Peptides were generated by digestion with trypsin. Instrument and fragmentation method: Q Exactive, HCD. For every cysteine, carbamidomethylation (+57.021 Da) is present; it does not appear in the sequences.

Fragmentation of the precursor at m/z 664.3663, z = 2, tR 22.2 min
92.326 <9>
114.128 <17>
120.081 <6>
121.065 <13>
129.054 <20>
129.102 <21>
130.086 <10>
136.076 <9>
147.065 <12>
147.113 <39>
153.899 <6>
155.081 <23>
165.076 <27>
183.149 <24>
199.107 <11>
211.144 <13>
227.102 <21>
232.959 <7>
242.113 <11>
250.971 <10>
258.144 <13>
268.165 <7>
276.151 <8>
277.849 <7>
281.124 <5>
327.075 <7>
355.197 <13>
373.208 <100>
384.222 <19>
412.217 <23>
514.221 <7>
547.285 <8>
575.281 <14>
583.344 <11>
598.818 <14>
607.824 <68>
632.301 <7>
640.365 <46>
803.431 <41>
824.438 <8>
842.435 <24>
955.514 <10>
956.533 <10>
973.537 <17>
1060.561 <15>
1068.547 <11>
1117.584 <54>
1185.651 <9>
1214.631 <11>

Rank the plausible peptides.
LPGSGLYGPLPEK - 0.99

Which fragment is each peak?
y1 +K	147.113
y2 +E	276.151
y3 +P	373.208
y5 +PL	583.344
y6 +G	640.365
y7 +Y	803.431
y9 +GL	973.537
y10 +S	1060.561
y11 +G	1117.584
y12 +P	1214.631
y12^2	607.824
b2 +LP	211.144
b3 +G	268.165
b4 +S	355.197
b5 +G	412.217
b9	842.435
b10 +L	955.514
y1-H2O	129.102
y1-NH3	130.086
y2-H2O	258.144
y12-H2O^2	598.818
b9-H2O	824.438
a2	183.149
a5	384.222
internal PG	155.081
internal PE-CO	199.107
internal PE	227.102
internal PGS	242.113
internal PGSGLY	575.281
imm. Y	136.076

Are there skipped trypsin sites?
Zero.

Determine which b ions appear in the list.
b2, b3, b4, b5, b9 and b10.

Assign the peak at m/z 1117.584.
The annotation at m/z 1117.584 is y11, which stands for the last 11 residues (GSGLYGPLPEK), charge 1+.